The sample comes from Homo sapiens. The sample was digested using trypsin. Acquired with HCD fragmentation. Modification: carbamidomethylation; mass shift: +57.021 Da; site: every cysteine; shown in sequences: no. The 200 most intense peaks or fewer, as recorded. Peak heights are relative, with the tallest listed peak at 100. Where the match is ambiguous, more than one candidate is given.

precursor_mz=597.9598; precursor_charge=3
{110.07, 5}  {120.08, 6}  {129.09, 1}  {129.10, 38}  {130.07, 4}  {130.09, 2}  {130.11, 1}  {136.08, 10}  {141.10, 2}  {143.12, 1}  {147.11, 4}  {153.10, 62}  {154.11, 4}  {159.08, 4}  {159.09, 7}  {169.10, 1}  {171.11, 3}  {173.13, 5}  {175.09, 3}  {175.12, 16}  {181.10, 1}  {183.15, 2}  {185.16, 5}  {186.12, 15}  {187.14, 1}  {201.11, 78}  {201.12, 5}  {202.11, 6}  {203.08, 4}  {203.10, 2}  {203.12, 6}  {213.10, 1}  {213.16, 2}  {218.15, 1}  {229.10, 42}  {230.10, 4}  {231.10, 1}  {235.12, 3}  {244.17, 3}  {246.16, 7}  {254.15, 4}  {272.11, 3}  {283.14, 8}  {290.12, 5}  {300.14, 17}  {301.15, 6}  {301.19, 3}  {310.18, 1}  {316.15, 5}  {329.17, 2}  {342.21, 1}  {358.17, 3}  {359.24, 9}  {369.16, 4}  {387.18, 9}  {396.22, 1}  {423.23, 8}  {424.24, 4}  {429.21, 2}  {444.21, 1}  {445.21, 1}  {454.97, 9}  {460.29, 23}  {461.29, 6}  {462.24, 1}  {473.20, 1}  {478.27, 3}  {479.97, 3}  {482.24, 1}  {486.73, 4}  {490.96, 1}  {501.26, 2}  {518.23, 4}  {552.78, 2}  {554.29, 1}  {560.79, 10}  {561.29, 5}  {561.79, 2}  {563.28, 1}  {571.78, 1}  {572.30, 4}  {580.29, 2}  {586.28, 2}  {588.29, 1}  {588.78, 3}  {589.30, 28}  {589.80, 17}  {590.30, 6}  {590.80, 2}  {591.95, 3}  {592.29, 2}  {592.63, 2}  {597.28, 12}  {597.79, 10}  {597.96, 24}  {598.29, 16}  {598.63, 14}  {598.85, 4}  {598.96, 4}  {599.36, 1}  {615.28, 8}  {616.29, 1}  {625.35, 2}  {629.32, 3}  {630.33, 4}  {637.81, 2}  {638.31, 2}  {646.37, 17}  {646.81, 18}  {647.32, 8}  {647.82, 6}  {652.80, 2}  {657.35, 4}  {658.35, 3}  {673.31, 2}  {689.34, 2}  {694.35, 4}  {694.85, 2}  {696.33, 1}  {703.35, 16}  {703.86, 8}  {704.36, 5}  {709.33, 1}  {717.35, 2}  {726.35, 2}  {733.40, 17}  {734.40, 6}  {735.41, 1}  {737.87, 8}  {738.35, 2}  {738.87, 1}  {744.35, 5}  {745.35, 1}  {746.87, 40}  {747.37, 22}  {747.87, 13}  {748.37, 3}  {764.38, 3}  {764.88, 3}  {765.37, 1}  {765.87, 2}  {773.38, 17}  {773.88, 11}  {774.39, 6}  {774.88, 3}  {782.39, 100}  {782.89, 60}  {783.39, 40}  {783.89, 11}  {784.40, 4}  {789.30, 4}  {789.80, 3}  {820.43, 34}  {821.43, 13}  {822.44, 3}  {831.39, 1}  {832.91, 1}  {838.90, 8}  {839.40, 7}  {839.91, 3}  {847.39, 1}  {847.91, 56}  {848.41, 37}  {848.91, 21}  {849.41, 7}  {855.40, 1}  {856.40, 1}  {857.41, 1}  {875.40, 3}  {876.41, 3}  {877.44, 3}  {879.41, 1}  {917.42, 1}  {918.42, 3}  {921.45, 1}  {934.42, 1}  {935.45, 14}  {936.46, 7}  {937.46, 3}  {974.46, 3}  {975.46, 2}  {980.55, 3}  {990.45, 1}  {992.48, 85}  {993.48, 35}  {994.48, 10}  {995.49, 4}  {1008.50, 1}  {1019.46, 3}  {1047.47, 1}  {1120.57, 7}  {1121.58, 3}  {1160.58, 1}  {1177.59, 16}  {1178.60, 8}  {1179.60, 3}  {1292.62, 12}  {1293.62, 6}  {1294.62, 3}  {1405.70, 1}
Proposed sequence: PMASLDGKGDSSWTLAR (near certain, 99%)
Chemical formula: C76H122N22O26S
Calculated mass: 1790.8621 Da
Error: -2.5 ppm
Matched intensity: 77%
Backbone bonds with an ion: 16 of 16
Peaks accounted for:
159.08,int(AS)
159.09,imm. W
173.13,int(SL-CO)
175.09,int(MA-CO)
175.12,y1+
186.12,int(GK)
201.11,a2+
201.12,int(SL)
202.11,a2+ iso1
203.08,int(MA)
229.10,b2+
230.10,b2+ iso1
246.16,y2+
272.11,int(MAS-H2O)
290.12,int(MAS)
300.14,b3+
301.15,int(DGK)
316.15,int(SLD)
342.21,y3-NH3+
358.17,int(DGKG)
359.24,y3+
369.16,b4-H2O+
387.18,int(ASLD)
429.21,b9++
460.29,y4+
461.29,y4+ iso1
482.24,b5-H2O+
486.73,b10++
560.79,y10++
561.29,y10++ iso1
561.79,y10++ iso2
580.29,y11-H2O++
589.30,y11++
589.80,y11++ iso1
590.30,y11++ iso2
590.80,y11++ iso3
591.95,p-H2O+++
592.29,p-H2O+++ iso1
592.63,p-H2O+++ iso2
597.96,p+++
598.29,p+++ iso1
598.63,p+++ iso2
598.96,p+++ iso3
615.28,b6+
637.81,y12-H2O++
638.31,y12-H2O++ iso1
646.37,y5+
646.81,y12++
647.32,y12++ iso1
647.82,y12++ iso2
694.35,y13-H2O++
694.85,y13-H2O++ iso1
703.35,y13++
703.86,y13++ iso1
704.36,y13++ iso2
733.40,y6+
734.40,y6+ iso1
735.41,y6+ iso2
737.87,y14-H2O++
746.87,y14++
747.37,y14++ iso1
747.87,y14++ iso2
748.37,y14++ iso3
773.38,y15-H2O++
773.88,y15-H2O++ iso1
774.39,y15-H2O++ iso2
782.39,y15++
782.89,y15++ iso1
783.39,y15++ iso2
783.89,y15++ iso3
820.43,y7+
821.43,y7+ iso1
822.44,y7+ iso2
838.90,y16-H2O++
839.40,y16-H2O++ iso1
847.91,y16++
848.41,y16++ iso1
848.91,y16++ iso2
849.41,y16++ iso3
935.45,y8+
936.46,y8+ iso1
937.46,y8+ iso2
974.46,y9-H2O+
992.48,y9+
993.48,y9+ iso1
994.48,y9+ iso2
995.49,y9+ iso3
1120.57,y10+
1121.58,y10+ iso1
1177.59,y11+
1178.60,y11+ iso1
1179.60,y11+ iso2
1292.62,y12+
1293.62,y12+ iso1
1294.62,y12+ iso2
1405.70,y13+